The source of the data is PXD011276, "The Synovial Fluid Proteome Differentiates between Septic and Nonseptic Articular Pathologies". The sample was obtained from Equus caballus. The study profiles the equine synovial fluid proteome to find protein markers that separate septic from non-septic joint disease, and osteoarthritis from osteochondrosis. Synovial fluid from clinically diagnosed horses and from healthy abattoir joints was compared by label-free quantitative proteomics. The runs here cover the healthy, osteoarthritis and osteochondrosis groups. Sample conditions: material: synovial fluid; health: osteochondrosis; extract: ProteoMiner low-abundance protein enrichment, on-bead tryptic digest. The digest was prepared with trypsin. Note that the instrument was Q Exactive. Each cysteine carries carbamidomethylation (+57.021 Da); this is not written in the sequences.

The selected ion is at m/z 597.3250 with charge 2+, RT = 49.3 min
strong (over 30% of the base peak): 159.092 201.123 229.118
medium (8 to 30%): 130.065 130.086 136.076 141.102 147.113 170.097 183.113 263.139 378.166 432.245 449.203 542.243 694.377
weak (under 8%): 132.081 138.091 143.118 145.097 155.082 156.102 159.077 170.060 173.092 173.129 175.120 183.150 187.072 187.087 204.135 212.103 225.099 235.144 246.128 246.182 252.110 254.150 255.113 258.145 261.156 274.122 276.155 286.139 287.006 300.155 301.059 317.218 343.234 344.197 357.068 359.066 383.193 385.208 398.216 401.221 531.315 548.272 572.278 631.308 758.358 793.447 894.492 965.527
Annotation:
* 130.086 = y1-NH3
* 136.076 = imm Y
* 145.097 = int AT-CO
* 147.113 = y1
* 155.082 = int AT-H2O
* 159.077 = int DA-CO
* 173.092 = int AT
* 187.072 = int DA
* 201.123 = a2
* 229.118 = b2
* 235.144 = int VY-CO
* 246.182 = y2
* 263.139 = int VY
* 286.139 = int VDA
* 300.155 = b3
* 317.218 = y3
* 378.166 = int YVD
* 383.193 = b4-H2O
* 385.208 = int VDAV
* 432.245 = y4
* 449.203 = int YVDA
* 531.315 = y5
* 694.377 = y6
* 793.447 = y7
* 894.492 = y8
* 965.527 = y9
Rank 1: DLATVYVDAVK
Conf.: near certain
Close rivals: none
Molecular formula: C54H88N12O18 | Calculated monoisotopic mass: 1192.6340 Da | Precursor mass error: +1.2 ppm | Explained intensity: 61% | Bond coverage: 9 of 10 | Source protein: Apolipoprotein A-I (APOA1, A0A9L0RR06) | Protein's organism: Equus caballus | Observed mass: 1192.635 Da | Residues whose order the peaks leave open: D1-L2